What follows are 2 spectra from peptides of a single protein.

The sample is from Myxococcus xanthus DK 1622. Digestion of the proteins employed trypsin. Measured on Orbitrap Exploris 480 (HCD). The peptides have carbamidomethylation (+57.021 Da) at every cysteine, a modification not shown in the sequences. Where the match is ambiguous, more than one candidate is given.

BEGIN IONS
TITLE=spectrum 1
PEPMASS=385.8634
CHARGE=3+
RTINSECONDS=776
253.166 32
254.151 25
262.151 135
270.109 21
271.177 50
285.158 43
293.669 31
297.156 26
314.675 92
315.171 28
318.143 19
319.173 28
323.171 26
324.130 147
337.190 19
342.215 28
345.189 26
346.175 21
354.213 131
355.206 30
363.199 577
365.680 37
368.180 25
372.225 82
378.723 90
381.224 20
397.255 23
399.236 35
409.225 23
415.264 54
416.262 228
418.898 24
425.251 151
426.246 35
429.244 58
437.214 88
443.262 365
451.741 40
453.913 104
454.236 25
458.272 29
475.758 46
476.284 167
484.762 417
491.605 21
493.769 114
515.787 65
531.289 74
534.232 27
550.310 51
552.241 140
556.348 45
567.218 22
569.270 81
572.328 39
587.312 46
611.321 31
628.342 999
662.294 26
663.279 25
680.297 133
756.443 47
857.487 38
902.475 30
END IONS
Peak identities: 262.151 = y2; 363.199 = y3; 476.284 = y4; 324.130 = b3; 437.214 = b4; 552.241 = b5; 680.297 = b6; 345.189 = y3-H2O; 346.175 = y3-NH3; 458.272 = y4-H2O; 587.312 = y5-NH3; 293.669 = y5-H2O 2+; 534.232 = b5-H2O; 662.294 = b6-H2O; 663.279 = b6-NH3
Likeliest peptide: GHEIDQLTSR
Reliability: 0.99
Probable co-eluting peptide: KAATALETKPDGLAR, 4+, precursor 386.22. Ions: 271.177 = b3; 372.225 = b4; 416.262 = y4; 443.262 = b5; 531.289 = y5; 556.348 = b6; 628.342 = y6; 857.487 = y8

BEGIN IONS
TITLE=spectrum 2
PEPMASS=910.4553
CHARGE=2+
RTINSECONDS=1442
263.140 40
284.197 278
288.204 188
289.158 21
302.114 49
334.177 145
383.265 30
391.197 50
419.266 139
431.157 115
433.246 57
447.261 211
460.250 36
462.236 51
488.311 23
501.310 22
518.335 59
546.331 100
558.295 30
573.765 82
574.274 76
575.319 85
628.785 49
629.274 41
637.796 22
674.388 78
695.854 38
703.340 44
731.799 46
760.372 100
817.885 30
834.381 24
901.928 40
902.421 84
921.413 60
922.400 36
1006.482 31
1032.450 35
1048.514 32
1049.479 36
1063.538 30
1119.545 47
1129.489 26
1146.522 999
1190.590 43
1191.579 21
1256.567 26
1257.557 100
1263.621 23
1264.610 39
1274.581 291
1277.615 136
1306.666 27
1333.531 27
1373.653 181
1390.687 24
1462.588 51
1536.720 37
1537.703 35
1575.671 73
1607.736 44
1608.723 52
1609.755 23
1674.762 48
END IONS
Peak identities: 288.204 = y2; 460.250 = y4; 703.340 = y6; 834.381 = y7; 921.413 = y8; 1049.479 = y9; 1146.522 = y10; 573.765 = y10 2+; 1274.581 = y11; 637.796 = y11 2+; 1373.653 = y12; 1536.720 = y13; 1607.736 = y14; 284.197 = b3; 447.261 = b4; 546.331 = b5; 674.388 = b6; 1032.450 = y9-NH3; 1129.489 = y10-NH3; 1256.567 = y11-H2O; 1257.557 = y11-NH3; 628.785 = y11-H2O 2+; 629.274 = y11-NH3 2+; 419.266 = a4; 518.335 = a5; 263.140 = internal YV; 334.177 = internal VAY; 391.197 = internal YVQ; 433.246 = internal VAYV; 462.236 = internal AYVQ
Likeliest peptide: LVAYVQPQSMENGDLR
Reliability: 0.99

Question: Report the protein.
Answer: Non-ribosomal peptide synthetase (MXAN_4296, Q1D4F2).

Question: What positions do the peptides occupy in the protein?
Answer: GHEIDQLTSR (749-758), LVAYVQPQSMENGDLR (976-991).

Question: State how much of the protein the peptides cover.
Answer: 26 out of 1435 residues (2%).